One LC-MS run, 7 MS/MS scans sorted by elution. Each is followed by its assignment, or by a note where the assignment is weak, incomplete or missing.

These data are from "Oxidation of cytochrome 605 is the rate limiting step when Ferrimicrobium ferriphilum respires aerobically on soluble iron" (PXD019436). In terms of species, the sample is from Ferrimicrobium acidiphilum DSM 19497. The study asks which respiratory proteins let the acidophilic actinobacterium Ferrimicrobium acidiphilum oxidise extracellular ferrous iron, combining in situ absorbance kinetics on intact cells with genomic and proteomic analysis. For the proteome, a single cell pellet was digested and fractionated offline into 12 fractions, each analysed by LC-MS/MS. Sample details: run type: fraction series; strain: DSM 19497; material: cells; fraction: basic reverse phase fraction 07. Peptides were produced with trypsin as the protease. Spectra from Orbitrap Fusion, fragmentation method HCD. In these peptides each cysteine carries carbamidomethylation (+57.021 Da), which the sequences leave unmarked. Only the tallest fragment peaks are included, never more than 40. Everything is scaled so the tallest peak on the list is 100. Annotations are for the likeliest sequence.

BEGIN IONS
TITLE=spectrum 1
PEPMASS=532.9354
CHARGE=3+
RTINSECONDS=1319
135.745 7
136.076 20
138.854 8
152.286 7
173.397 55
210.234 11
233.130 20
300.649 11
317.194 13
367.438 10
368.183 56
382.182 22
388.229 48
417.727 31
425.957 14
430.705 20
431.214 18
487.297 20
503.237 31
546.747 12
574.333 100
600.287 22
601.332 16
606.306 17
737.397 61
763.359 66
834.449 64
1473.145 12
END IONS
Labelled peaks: 763.359 is y6; 382.182 is y6^2; 834.449 is b8
Proposed peptide: [Acetyl]-NPPEAAIVLCVDEK
Conf.: 60%
Other contenders: n/a

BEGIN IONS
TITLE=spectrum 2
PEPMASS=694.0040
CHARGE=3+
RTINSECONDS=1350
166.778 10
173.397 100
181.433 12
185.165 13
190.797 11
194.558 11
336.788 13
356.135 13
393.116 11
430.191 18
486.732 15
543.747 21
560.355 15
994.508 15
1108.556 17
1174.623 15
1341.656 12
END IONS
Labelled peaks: 994.508 is y9; 1108.556 is y10 +N; 430.191 is b7^2; 486.732 is b8^2 +I; 543.747 is b9^2 +N; 1341.656 is y12-NH3
Proposed peptide: RSDAYEHINPDLVGNHSR
Conf.: 60%
Other contenders: n/a

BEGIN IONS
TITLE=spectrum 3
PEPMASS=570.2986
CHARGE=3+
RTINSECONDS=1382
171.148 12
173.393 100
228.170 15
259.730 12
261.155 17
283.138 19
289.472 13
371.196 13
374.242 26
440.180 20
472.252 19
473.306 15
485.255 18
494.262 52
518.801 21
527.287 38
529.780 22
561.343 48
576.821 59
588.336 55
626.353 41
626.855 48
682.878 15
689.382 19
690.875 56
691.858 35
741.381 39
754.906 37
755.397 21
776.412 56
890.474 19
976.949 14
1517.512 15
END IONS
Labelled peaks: 527.287 is y9^2; 576.821 is y10^2 +V; 626.353 is y11^2 +V; 690.875 is y12^2 +E; 754.906 is y14^2 +GA; 755.397 is b8; 440.180 is b5-H2O; 626.855 is y11^2 isotope
Proposed peptide: EAGAEVVVCSHLGRPK
Conf.: 90%
Other contenders: n/a
Mods: only the fixed ones

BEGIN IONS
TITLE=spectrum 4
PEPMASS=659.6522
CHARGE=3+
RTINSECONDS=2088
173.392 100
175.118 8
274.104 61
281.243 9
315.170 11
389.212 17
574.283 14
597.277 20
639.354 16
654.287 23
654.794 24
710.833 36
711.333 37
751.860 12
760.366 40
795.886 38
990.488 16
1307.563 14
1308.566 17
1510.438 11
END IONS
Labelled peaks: 175.118 is y1 +R; 389.212 is y3 +VD; 639.354 is y5 +HI; 990.488 is y8 +GYM; 1307.563 is y11 +DSD; 654.287 is y11^2; 710.833 is y12^2 +I; 760.366 is y13^2 +V; 795.886 is y14^2 +A; 274.104 is b3 +TGD; 751.860 is y13-NH3^2; 654.794 is y11^2 isotope; 711.333 is y12^2 isotope; 1308.566 is y11 isotope
Proposed peptide: TGDIAVIDSDGYMHIVDR
Conf.: 99%
Other contenders: n/a
Mods: none

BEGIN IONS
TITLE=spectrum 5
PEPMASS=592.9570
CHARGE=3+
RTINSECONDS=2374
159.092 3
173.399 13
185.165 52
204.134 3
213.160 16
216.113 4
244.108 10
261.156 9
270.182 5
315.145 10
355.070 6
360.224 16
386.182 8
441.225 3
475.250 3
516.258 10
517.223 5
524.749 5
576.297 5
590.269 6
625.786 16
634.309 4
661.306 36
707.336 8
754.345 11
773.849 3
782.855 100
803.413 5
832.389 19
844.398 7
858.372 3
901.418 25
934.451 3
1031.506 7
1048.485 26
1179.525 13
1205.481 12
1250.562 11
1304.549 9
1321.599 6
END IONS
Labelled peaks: 204.134 is y2 +GK; 261.156 is y3 +G; 360.224 is y4 +V; 475.250 is y5 +D; 576.297 is y6 +T; 707.336 is y7 +M; 844.398 is y8 +H; 901.418 is y9 +G; 1048.485 is y10 +F; 524.749 is y10^2; 1179.525 is y11 +M; 590.269 is y11^2; 1250.562 is y12 +A; 625.786 is y12^2; 1321.599 is y13 +A; 661.306 is y13^2; 754.345 is y14^2 +W; 782.855 is y15^2 +G; 832.389 is y16^2 +V; 213.160 is b2 +IV; 270.182 is b3 +G; 773.849 is y15-H2O^2; 185.165 is a2; 216.113 is internal GW-CO; 244.108 is internal GW; 315.145 is internal GWA; 386.182 is internal GWAA; 159.092 is imm W
Proposed peptide: IVGWAAMFGHMTDVGGK
Conf.: 99%
Other contenders: n/a
Mods: none

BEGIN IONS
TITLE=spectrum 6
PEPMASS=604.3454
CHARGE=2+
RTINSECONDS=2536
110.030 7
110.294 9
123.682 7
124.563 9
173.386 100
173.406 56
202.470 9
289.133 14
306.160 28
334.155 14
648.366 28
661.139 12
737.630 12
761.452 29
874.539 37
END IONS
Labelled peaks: 648.366 is y6; 761.452 is y7 +L; 874.539 is y8 +L; 334.155 is b2 +WF; 306.160 is a2
Proposed peptide: WFLLSSSVLR
Conf.: 90%
Other contenders: n/a
Mods: none

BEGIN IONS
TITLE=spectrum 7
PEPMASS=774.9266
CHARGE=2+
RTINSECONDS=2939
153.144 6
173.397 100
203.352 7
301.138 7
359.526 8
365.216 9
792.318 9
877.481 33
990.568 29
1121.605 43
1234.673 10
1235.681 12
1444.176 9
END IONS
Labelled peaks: 365.216 is y3 +FAK; 877.481 is y8; 990.568 is y9 +L; 1121.605 is y10 +M; 1234.673 is y11 +I; 1235.681 is y11 isotope
Proposed peptide: GLGSIMLEQLAAFAK
Conf.: 90%
Other contenders: n/a
Mods: none